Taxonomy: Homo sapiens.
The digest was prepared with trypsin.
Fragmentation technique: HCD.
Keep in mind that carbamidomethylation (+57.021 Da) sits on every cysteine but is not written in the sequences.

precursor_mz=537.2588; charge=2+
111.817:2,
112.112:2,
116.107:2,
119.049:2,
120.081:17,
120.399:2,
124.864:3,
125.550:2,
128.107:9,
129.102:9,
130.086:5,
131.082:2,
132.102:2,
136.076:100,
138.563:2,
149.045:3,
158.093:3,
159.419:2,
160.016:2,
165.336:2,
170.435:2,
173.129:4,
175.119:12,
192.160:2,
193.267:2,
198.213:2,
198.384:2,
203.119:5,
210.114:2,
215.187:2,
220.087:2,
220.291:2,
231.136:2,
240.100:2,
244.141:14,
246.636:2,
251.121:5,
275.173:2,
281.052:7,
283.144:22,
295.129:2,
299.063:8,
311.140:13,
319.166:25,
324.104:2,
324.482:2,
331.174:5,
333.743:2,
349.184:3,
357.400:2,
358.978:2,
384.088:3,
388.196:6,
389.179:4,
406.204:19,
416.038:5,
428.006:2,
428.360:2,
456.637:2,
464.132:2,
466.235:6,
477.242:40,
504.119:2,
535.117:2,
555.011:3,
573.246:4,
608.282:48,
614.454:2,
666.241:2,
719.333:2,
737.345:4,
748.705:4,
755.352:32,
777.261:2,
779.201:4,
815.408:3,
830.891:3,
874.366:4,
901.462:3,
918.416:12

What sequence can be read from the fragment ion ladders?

The precursor is at m/z 537.2588, its charge is 2+, and its neutral mass is 1072.503 Da.

From the C-terminus, the y series, with water plus one proton (19.018) as its origin:
y1 175.119: +156.101 = R
y3 349.184: +174.065 = maybe S + S
y4 406.204: +57.020 = G
y5 477.242: +71.038 = A
y6 608.282: +131.040 = M
y7 755.352: +147.070 = F
y8 918.416: +163.064 = Y
Intact peptide (MH+) less the final y ion: 155.09 = L/I with the terminal +42.01

From the N-terminus, the b series, with one proton (1.007) as its origin:
b? 319.166: +318.159 = a stretch that the mass alone does not identify
b? 466.235: +147.069 = F

Sequence with mass gaps: [+42.0106]-LYFMAG<174.065>R. Each L may be isoleucine.

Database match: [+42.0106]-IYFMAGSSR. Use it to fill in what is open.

SS weighs 174.064, for the gap of 174.065.
Its calculated mass is 1072.501 Da, and the precursor gives 1072.503.

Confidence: 0.99
Explained peaks: imm(Y) 136.076 | y6 608.282 | y5 477.242 | y7 755.352 | b2 319.166 | YF-28 internal 283.144 | y4 406.204 | imm(F) 120.081 | y2-18 244.141 | YF internal 311.140 | y8 918.416 | y1 175.119 | a1 128.107 | b3 466.235 | y4-18 388.196 | y3-18 331.174 | y7-18 737.345 | y4-17 389.179 | y1-17 158.093 | y3 349.184